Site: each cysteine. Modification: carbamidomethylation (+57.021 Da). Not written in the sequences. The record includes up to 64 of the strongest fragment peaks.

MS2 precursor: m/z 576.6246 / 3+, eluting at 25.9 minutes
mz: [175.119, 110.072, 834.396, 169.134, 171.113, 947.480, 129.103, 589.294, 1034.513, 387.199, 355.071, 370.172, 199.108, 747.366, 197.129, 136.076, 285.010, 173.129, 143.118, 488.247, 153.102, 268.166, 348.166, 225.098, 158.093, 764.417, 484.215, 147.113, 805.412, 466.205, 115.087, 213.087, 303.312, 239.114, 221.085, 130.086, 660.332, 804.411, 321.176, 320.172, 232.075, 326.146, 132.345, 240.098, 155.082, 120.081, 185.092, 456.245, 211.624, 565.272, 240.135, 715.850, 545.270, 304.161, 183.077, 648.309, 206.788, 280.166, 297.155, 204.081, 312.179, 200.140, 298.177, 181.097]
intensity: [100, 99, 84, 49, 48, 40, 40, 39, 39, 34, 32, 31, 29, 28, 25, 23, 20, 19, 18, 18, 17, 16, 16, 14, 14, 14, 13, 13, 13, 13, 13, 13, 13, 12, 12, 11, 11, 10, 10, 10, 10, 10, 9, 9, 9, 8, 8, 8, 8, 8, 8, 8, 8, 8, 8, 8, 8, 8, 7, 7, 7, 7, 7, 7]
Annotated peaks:
175.119	y1
387.199	y3
488.247	y4
589.294	y5
660.332	y6
747.366	y7
834.396	y8
947.480	y9
1034.513	y10
715.850	y14++
199.108	b2
298.177	b3
456.245	b5
158.093	y1-NH3
370.172	y3-NH3
181.097	b2-H2O
280.166	b3-H2O
171.113	a2
169.134	int. PV-CO
185.092	int. PD-CO
197.129	int. PV
213.087	int. PD
225.098	int. HS
239.114	int. TH
268.166	int. PVA
326.146	int. STH
110.072	imm(H)
Peptide matches:
1) TPVASTHSISSATTPDR (prob. 99%)
Modified residues: none; Elemental formula: C71H118N22O28; Calculated mass: 1726.8486 Da; Precursor mass error: +2.0 ppm; Share of listed intensity explained: 63%; Cleavages seen: 12 of 16; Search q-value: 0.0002; From protein: MAP/microtubule affinity-regulating kinase 3 (Mark3, Q03141); Residues: 536-552; Measured neutral mass: 1726.852 Da; Order taken from the database: T1-P2, A4-S5, T6-H7, P15-D16

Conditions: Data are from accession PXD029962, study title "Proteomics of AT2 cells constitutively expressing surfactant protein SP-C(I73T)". Organism(s): Mus musculus. Experimental condition: strain: C57BL/6J; material: isolated lung alveolar type 2 cells; genotype: Sftpc I73T knock-in (I73T/CreERT). Peptides were produced with trypsin as the protease. Instrument: Q Exactive HF, HCD.